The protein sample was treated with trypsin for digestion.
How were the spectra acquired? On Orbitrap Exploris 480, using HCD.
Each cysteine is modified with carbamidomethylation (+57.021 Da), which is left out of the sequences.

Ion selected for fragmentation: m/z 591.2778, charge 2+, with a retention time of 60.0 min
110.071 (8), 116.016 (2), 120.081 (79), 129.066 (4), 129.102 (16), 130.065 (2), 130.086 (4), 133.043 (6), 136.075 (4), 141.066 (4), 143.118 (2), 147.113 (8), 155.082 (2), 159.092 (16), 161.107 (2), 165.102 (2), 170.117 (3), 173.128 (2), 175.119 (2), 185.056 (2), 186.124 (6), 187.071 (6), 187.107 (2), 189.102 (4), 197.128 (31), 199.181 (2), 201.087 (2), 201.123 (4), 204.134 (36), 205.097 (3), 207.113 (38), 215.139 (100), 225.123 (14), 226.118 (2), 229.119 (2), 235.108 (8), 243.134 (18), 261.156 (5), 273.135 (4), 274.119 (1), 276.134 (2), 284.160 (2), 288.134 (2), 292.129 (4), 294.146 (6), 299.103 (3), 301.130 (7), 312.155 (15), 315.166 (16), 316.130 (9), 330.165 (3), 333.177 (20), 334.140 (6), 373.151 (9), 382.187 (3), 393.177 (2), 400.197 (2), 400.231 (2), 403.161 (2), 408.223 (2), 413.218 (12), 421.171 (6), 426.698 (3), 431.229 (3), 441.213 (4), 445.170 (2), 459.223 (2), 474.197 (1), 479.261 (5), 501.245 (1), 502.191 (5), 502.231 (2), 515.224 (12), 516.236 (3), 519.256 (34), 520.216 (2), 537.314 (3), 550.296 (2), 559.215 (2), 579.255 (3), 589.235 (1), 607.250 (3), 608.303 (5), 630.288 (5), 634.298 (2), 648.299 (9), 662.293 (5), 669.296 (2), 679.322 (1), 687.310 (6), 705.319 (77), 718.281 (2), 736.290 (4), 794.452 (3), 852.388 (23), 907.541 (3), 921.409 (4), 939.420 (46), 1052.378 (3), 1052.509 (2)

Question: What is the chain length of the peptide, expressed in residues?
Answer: 10 residues.

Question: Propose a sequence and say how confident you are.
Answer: ELSFGEWEGK, probability 99%

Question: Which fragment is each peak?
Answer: F immonium 120.081; y1-H2O 129.102; y1-NH3 130.086; y1 147.113; W immonium 159.092; internal-LS-CO 173.128; y2-H2O 186.124; internal-GE 187.071; y2-NH3 187.107; internal-LS 201.123; y2 204.134; internal-FG 205.097; internal-SF-CO 207.113; a2 215.139; b2-H2O 225.123; internal-SF 235.108; b2 243.134; internal-SFG-H2O 274.119; internal-EW-CO 288.134; internal-SFG 292.129; b3-H2O 312.155; y3-H2O 315.166; internal-EW 316.130; b3 330.165; y3 333.177; internal-FGE 334.140; internal-GEW 373.151; internal-SFGE 421.171; y7^2 426.698; internal-EWE 445.170; b4-H2O 459.223; y4-H2O 501.245; internal-GEWE 502.191; y4-NH3 502.231; y4 519.256; internal-FGEW 520.216; y5-H2O 630.288; y5 648.299; y6-H2O 687.310; y6 705.319; y7 852.388; y8-H2O 921.409; y8 939.420; y9 1052.509
Probable co-eluting peptide: HYVDFCDDIEAFNK, charge 3, m/z 591.59; its peaks: y2 261.156; b2 301.130; b3 400.197; y3 408.223; y4 479.261; b4 515.224; y5 608.303; b5 662.293; b8 1052.378